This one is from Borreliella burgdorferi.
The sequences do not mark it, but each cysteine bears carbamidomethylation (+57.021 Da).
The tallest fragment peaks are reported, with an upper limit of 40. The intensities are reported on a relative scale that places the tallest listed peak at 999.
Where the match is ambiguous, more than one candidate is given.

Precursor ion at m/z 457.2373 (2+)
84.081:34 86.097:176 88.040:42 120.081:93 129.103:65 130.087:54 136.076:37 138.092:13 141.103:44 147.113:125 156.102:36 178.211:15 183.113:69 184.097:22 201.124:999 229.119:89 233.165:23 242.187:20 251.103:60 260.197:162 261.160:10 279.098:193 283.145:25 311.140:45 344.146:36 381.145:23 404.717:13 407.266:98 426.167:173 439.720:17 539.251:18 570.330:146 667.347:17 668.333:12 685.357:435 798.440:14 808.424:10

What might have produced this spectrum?
N[Deamidated]IDYFIK (high)

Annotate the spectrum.
147.11 is y1 +K, 260.20 is y2 +I, 407.27 is y3 +F, 570.33 is y4 +Y, 685.36 is y5 +D, 798.44 is y6 +I, 229.12 is b2 +N[Deamidated]I, 344.15 is b3 +D, 129.10 is y1-H2O, 130.09 is y1-NH3, 242.19 is y2-H2O, 667.35 is y5-H2O, 668.33 is y5-NH3, 88.04 is a1, 201.12 is a2, 233.17 is internal-FI-CO, 251.10 is internal-DY-CO, 261.16 is internal-FI, 279.10 is internal-DY, 283.15 is internal-YF-CO, 311.14 is internal-YF, 426.17 is internal-DYF, 539.25 is internal-IDYF, 84.08 is imm(K-NH3), 86.10 is imm(L/I), 120.08 is imm(F), 136.08 is imm(Y)

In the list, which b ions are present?
b2 and b3.

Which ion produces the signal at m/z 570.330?
The m/z 570.330 peak is y4, meaning the last 4 residues (YFIK), charge 1+.

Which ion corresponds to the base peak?
The signal at m/z 201.124 is annotated a2: the first 2 residues (NI), charge 1+, minus CO.

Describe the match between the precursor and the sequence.
Compared with the calculated m/z (457.2369), the error amounts to +0.8 ppm.